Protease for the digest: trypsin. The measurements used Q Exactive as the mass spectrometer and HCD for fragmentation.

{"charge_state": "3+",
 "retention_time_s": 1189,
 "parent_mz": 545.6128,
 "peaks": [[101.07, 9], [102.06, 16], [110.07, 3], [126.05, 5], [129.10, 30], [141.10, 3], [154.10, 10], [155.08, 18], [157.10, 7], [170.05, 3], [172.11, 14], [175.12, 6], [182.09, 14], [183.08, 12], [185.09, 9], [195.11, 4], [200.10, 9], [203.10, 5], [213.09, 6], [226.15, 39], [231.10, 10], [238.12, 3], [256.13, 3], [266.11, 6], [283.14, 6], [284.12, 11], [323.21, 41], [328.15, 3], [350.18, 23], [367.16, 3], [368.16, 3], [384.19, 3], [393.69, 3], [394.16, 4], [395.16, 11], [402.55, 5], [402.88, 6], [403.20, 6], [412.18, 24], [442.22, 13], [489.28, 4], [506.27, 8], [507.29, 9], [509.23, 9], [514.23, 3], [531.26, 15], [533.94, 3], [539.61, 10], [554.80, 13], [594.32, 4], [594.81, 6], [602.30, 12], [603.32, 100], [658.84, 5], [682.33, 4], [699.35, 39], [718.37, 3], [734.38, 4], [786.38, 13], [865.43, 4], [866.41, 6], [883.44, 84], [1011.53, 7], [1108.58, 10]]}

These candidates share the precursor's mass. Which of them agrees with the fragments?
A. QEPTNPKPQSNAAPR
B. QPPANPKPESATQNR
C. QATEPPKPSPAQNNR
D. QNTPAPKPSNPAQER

Candidate C: QATEPPKPSPAQNNR.

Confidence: 0.99
Peak identities:
* 603.32 = y11(2+)
* 883.44 = y8
* 323.21 = int PPK
* 699.35 = y6
* 226.15 = int PK
* 412.18 = b4-H2O
* 350.18 = y6(2+)
* 102.06 = immonium E
* 531.26 = y4
* 172.11 = a2
* 182.09 = b2-H2O
* 786.38 = y7
* 554.80 = y10(2+)
* 442.22 = y8(2+)
* 183.08 = b2-NH3
* 602.30 = y5
* 284.12 = b3-NH3
* 1108.58 = y10
* 539.61 = prec-H2O(3+)
* 231.10 = int TE
* 185.09 = int PS
* 101.07 = a1
* 200.10 = b2
* 509.23 = b5-H2O
* 507.29 = int PPKPS
* 506.27 = y9(2+)
* 1011.53 = y9
* 157.10 = int PS-CO
* 403.20 = y3
* 283.14 = b3-H2O
* 213.09 = int TE-H2O
* 866.41 = y8-NH3
* 594.81 = y11-NH3(2+)
* 175.12 = y1
* 203.10 = int TE-CO
* 658.84 = y12-H2O(2+)
* 734.38 = b7-H2O
* 594.32 = y11-H2O(2+)
* 865.43 = y8-H2O
* 682.33 = y6-NH3
* 195.11 = int PP
* 718.37 = y13(2+)
* 238.12 = int SPA-H2O
* 256.13 = int SPA
* 514.23 = y4-NH3
* 384.19 = int SPAQ
* 393.69 = y7(2+)
* 328.15 = int TEP